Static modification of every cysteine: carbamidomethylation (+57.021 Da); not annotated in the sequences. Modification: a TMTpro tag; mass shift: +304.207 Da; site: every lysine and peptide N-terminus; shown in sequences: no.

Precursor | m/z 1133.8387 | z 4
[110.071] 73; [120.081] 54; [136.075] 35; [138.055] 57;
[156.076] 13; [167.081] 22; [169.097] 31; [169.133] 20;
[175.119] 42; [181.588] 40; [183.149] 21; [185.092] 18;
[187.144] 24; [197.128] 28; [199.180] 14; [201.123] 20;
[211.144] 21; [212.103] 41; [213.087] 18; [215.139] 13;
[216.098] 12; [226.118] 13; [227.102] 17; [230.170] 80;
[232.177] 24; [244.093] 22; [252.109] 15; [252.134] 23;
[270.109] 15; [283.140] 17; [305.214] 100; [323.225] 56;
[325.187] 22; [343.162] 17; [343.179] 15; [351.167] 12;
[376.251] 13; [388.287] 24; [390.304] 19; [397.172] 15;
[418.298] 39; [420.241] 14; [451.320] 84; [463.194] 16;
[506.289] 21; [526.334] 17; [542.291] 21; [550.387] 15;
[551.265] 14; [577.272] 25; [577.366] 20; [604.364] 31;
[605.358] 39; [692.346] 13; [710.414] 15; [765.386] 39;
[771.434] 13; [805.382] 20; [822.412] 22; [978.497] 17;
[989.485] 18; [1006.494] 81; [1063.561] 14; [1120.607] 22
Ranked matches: {"SGGVCGPSPPCITTVSVNESLLTPLNLEIDPNAQCVK": "90%"}
Mods: only the fixed ones
Monoisotopic mass: 4531.3258 Da
Bond coverage: 9 of 36
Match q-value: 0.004
Precursor neutral mass: 4531.326 Da
Peak labels:
[110.071] 73 ?; [120.081] 54 ?; [136.075] 35 ?; [138.055] 57 ?;
[156.076] 13 ?; [167.081] 22 ?; [169.097] 31 ?; [169.133] 20 ?;
[175.119] 42 ?; [181.588] 40 ?; [183.149] 21 ?; [185.092] 18 ?;
[187.144] 24 ?; [197.128] 28 ?; [199.180] 14 ?; [201.123] 20 ?;
[211.144] 21 ?; [212.103] 41 ?; [213.087] 18 ?; [215.139] 13 ?;
[216.098] 12 ?; [226.118] 13 ?; [227.102] 17 ?; [230.170] 80 ?;
[232.177] 24 ?; [244.093] 22 ?; [252.109] 15 ?; [252.134] 23 ?;
[270.109] 15 ?; [283.140] 17 ?; [305.214] 100 intact tag; [323.225] 56 ?;
[325.187] 22 ?; [343.162] 17 ?; [343.179] 15 ?; [351.167] 12 ?;
[376.251] 13 ?; [388.287] 24 ?; [390.304] 19 ?; [397.172] 15 ?;
[418.298] 39 ?; [420.241] 14 ?; [451.320] 84 y1; [463.194] 16 ?;
[506.289] 21 b3; [526.334] 17 ?; [542.291] 21 ?; [550.387] 15 y2;
[551.265] 14 ?; [577.272] 25 ?; [577.366] 20 a4; [604.364] 31 ?;
[605.358] 39 b4; [692.346] 13 ?; [710.414] 15 y3; [765.386] 39 b5;
[771.434] 13 ?; [805.382] 20 ?; [822.412] 22 b6; [978.497] 17 a8;
[989.485] 18 ?; [1006.494] 81 b8; [1063.561] 14 ?; [1120.607] 22 y7

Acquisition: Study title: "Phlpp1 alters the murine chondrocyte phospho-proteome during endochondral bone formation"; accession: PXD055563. The analysed material came from Mus musculus. Experimental condition: material: chondrocytes; extract: total protein (unenriched); fraction: 05. The protein sample was treated with trypsin for digestion. Note that the instrument was Orbitrap Fusion Lumos.